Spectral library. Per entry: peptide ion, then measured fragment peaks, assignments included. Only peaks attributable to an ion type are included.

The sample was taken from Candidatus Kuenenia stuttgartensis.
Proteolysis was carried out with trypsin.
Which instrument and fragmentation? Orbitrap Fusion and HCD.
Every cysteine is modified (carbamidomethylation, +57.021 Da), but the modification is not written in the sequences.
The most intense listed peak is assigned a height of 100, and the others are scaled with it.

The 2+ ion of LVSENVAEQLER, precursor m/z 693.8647
#1 175.120|9.4 y1
#2 185.166|52.5 a2
#3 186.125|3.3 int. NV-CO
#4 187.109|1.9 int. VS
#5 189.088|3.8 int. SE-CO
#6 213.161|21.5 b2
#7 214.120|2.7 int. NV
#8 217.083|7.2 int. SE
#9 244.094|1.6 int. EN
#10 282.183|3.3 b3-H2O
#11 300.193|4.9 b3
#12 304.163|4.8 y2
#13 313.116|1.4 int. SEN-H2O
#14 331.126|10.0 int. SEN
#15 411.226|2.8 b4-H2O
#16 417.248|5.4 y3
#17 430.195|6.6 int. VSEN
#18 525.270|1.3 b5-H2O
#19 526.253|4.8 b5-NH3
#20 528.280|1.6 y4-NH3
#21 543.280|3.6 b5
#22 545.307|12.8 y4
#23 625.321|1.6 b6-NH3
#24 642.350|2.6 b6
#25 656.341|1.9 y5-H2O
#26 674.350|19.3 y5
#27 727.378|1.4 y6-H2O
#28 728.360|1.4 y6-NH3
#29 745.388|77.2 y6
#30 844.457|21.0 y7
#31 941.474|3.1 y8-NH3
#32 958.500|34.4 y8
#33 1069.533|1.7 y9-H2O
#34 1070.519|1.6 y9-NH3
#35 1087.543|14.8 y9
#36 1156.565|3.7 y10-H2O
#37 1157.551|4.9 y10-NH3
#38 1174.576|100.0 y10
#39 1273.644|4.6 y11
ID confidence: confident, 99%

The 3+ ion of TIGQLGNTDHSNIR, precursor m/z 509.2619
#1 143.119|4.0 int. IG-CO
#2 158.094|1.3 y1-NH3
#3 171.114|1.8 int. IG
#4 172.073|1.0 int. GN
#5 175.120|5.3 y1
#6 186.089|26.9 int. GQ
#7 187.145|100.0 a2
#8 197.130|1.8 b2-H2O
#9 215.141|12.4 b2
#10 254.152|2.3 b3-H2O
#11 272.162|1.3 b3
#12 285.158|1.4 int. LGN
#13 288.205|2.2 y2
#14 299.173|4.5 int. IGQ
#15 313.674|2.9 y5^2+
#16 402.249|2.9 y3
#17 412.707|1.4 y7-H2O^2+
#18 421.712|2.6 y7^2+
#19 470.219|1.1 y8-NH3^2+
#20 478.734|4.4 y8^2+
#21 489.281|11.1 y4
#22 498.240|3.2 y9-H2O^2+
#23 498.731|2.9 y9-NH3^2+
#24 507.245|18.9 y9^2+
#25 554.782|3.9 y10-H2O^2+
#26 555.275|3.4 y10-NH3^2+
#27 563.788|24.2 y10^2+
#28 618.812|3.1 y11-H2O^2+
#29 619.305|6.1 y11-NH3^2+
#30 626.341|21.1 y5
#31 627.817|1.1 y11^2+
#32 647.323|3.5 y12-H2O^2+
#33 647.816|10.9 y12-NH3^2+
#34 656.328|29.2 y12^2+
#35 741.369|10.2 y6
#36 842.418|10.8 y7
#37 939.435|1.2 y8-NH3
#38 956.461|7.4 y8
#39 995.472|2.1 y9-H2O
#40 996.457|3.3 y9-NH3
#41 1013.483|27.5 y9
#42 1108.557|1.1 y10-H2O
#43 1109.543|2.0 y10-NH3
#44 1126.568|13.6 y10
ID confidence: confident, 99%

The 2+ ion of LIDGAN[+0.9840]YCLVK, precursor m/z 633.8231
#1 129.103|2.4 y1-H2O
#2 130.087|2.4 y1-NH3
#3 136.076|1.4 imm(Y)
#4 147.114|5.7 y1
#5 173.057|2.5 int. DG
#6 199.182|100.0 a2
#7 201.124|2.5 int. ID-CO
#8 227.177|19.0 b2
#9 229.120|2.9 int. ID
#10 244.094|6.2 int. DGA
#11 246.129|1.4 int. CL-CO
#12 246.183|4.9 y2
#13 274.124|2.4 int. CL
#14 286.141|2.5 int. IDG
#15 324.103|1.5 int. YC
#16 342.204|5.1 b3
#17 357.179|4.2 int. IDGA
#18 359.122|1.5 int. DGAN[+0.9840]
#19 359.267|5.3 y3
#20 373.192|3.1 int. CLV
#21 437.187|2.8 int. YCL
#22 439.130|4.4 int. N[+0.9840]YC
#23 519.299|12.9 y4
#24 536.257|1.4 int. YCLV
#25 552.216|3.9 int. N[+0.9840]YCL
#26 682.363|28.1 y5
#27 797.390|25.8 y6
#28 868.428|6.8 y7
#29 925.450|31.5 y8
#30 1022.467|6.1 y9-H2O
#31 1040.478|99.1 y9
#32 1153.562|8.0 y10
ID confidence: confident, 99%

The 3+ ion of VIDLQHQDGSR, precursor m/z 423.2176
#1 158.093|6.1 y1-NH3
#2 175.120|16.6 y1
#3 185.166|81.8 a2
#4 201.125|60.7 int. ID-CO
#5 213.161|9.6 b2
#6 229.120|24.0 int. ID
#7 242.151|6.1 int. LQ
#8 262.152|2.6 y2
#9 266.126|10.1 int. QH
#10 319.174|69.9 y3
#11 328.189|3.4 b3
#12 342.204|2.6 int. IDL
#13 350.164|43.1 y6^2+
#14 357.179|4.7 int. DLQ
#15 379.211|2.6 int. LQH
#16 381.154|4.7 int. HQD
#17 405.188|26.7 y7-H2O^2+
#18 405.679|20.7 y7-NH3^2+
#19 414.193|3.3 y7^2+
#20 417.175|2.7 y4-NH3
#21 434.202|31.0 y4
#22 470.736|11.5 y8^2+
#23 494.238|4.8 int. DLQH
#24 519.736|9.9 y9-NH3^2+
#25 528.250|30.2 y9^2+
#26 544.251|9.3 y5-H2O
#27 545.234|16.3 y5-NH3
#28 562.261|69.4 y5
#29 584.792|6.6 y10^2+
#30 681.310|3.1 y6-H2O
#31 682.292|5.0 y6-NH3
#32 699.321|100.0 y6
#33 809.370|4.8 y7-H2O
#34 810.353|18.4 y7-NH3
#35 827.380|24.8 y7
#36 940.465|5.8 y8
#37 1055.492|4.2 y9
ID confidence: confident, 99%

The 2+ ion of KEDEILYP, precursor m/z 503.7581
#1 136.077|100.0 imm(Y)
#2 230.151|3.4 a2
#3 240.136|4.3 b2-H2O
#4 245.078|5.1 int. ED
#5 258.146|7.3 b2
#6 279.135|31.0 y2
#7 355.163|3.7 b3-H2O
#8 358.163|14.2 int. DEI
#9 373.174|8.1 b3
#10 374.122|7.0 int. EDE
#11 471.248|8.5 int. DEIL
#12 484.206|6.9 b4-H2O
#13 487.206|6.3 int. EDEI
#14 587.307|15.7 a5
#15 597.291|9.5 b5-H2O
#16 615.302|46.8 b5
#17 700.392|24.3 a6
#18 710.376|8.8 b6-H2O
#19 728.387|60.4 b6
#20 863.456|12.2 a7
#21 873.441|3.5 b7-H2O
#22 891.451|19.6 b7
ID confidence: confident, 98%